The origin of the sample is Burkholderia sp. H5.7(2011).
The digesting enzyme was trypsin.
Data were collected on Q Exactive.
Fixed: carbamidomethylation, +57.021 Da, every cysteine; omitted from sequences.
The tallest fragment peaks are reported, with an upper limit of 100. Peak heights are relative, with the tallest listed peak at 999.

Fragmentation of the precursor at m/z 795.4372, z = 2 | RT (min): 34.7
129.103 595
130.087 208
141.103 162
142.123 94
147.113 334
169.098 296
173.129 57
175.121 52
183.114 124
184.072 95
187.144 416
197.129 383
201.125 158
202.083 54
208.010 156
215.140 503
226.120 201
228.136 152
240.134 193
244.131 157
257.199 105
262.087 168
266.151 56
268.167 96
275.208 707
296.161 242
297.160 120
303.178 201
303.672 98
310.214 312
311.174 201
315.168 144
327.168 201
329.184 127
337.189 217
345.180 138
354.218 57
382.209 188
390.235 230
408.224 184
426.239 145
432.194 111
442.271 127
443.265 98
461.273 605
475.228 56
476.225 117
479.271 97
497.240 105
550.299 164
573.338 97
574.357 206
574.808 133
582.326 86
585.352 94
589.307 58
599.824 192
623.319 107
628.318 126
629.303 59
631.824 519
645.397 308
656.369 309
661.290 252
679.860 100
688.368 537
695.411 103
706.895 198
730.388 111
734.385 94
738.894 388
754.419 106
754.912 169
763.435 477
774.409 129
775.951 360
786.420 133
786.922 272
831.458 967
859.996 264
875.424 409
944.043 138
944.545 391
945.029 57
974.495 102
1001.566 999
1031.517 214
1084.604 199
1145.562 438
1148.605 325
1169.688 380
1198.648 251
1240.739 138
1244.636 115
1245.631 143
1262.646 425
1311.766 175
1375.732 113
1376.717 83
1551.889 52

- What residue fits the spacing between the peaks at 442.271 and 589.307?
  Observed difference: 147.036. Matching residue: methionine (M) with oxidation. Residue mass: 147.035.

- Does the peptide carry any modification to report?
  Yes, list oxidation on M5.

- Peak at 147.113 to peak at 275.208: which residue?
  Spacing 128.095 -> lysine (K), residue mass 128.095.

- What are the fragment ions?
  y10 at 1001.566 | y8 at 831.458 | y2 at 275.208 | y4 at 461.273 | y1-H2O at 129.103 | y13^2 at 688.368 | y12^2 at 631.824 | b2 at 215.140 | precursor-CH4SO^2 at 763.435 | y12 at 1262.646 | a2 at 187.144 | y9 at 944.545 | y14^2 at 738.894 | b2-H2O at 197.129 | y1 at 147.113 | y11 at 1148.605 | b3-H2O at 310.214 | y13-CH4SO^2 at 656.369 | y6 at 645.397 | precursor-NH3^2 at 786.922 | y12-CH4SO at 1198.648 | y3 at 390.235 | y1-NH3 at 130.087 | y5 at 574.357 | internal TLN-H2O at 311.174 | y11-CH4SO at 1084.604 | y14-CH4SO^2 at 706.895 | y12-CH4SO^2 at 599.824 | internal NM[Oxidation] at 262.087 | internal DK at 244.131 | internal LN at 228.136 | internal ADK at 315.168 | y12-NH3 at 1245.631 | y11^2 at 574.808 | internal TLN at 329.184 | b4 at 442.271 | b6-H2O at 628.318 | y12-H2O at 1244.636 | y13 at 1375.732 | internal LNM[Oxidation]G at 432.194 | y12-NH3^2 at 623.319 | y2-H2O at 257.199 | b7-CH4SO at 695.411 | y13-NH3^2 at 679.860 | y4-H2O at 443.265 | b6-CH4SO at 582.326 | b6-NH3 at 629.303 | b5 at 589.307

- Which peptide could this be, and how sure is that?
  ITLNM[Oxidation]GLGEAIADKK
Confidence in the match: 0.99

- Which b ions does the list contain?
  b2, b4 and b5.

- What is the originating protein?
  Large ribosomal subunit protein uL5 (rplE, A0A8I1DS95, Burkholderia cepacia), residues 34 to 48; it is shared, with other genes numbering 1.

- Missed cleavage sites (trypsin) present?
  1, namely after K14.